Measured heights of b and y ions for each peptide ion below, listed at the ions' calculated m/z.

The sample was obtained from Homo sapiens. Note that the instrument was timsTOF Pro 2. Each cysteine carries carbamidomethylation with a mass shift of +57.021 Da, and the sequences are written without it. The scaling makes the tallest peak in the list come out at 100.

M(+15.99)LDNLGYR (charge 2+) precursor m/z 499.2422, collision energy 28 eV
261.1267 19 b2
338.1823 5 y2
376.1537 16 b3
395.2037 33 y3
490.1966 16 b4
508.2878 24 y4
603.2807 3 b5
622.3307 23 y5
660.3021 9 b6
737.3577 100 y6
850.4418 18 y7

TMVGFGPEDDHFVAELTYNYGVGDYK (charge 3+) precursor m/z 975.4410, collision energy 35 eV
332.1638 64 b3
638.3144 92 y6
646.8115 100 y11++
801.3777 78 y7
873.3956 93 b16++
915.4207 56 y8
1005.4511 94 b18++
1049.4244 40 b10
1053.4762 82 y18++
1078.4840 65 y9
1144.0043 79 b20++
1179.5317 21 y10
1195.0345 53 y21++
1292.6157 56 y11
1346.6138 82 y24++

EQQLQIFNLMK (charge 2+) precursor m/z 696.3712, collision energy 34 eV
258.1085 29 b2
505.2803 35 y4
652.3487 53 y5
740.3937 33 b6
765.4327 100 y6
893.4913 38 y7
1006.5754 54 y8
1134.6340 21 y9

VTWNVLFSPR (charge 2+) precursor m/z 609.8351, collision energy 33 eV
272.1717 12 y2
359.2037 21 y3
387.2027 13 b3
501.2456 35 b4
506.2722 68 y4
600.3140 23 b5
619.3562 100 y5
713.3981 11 b6
718.4246 61 y6
832.4676 47 y7
860.4665 2 b7
947.4985 11 b8
1018.5469 58 y8
1119.5946 13 y9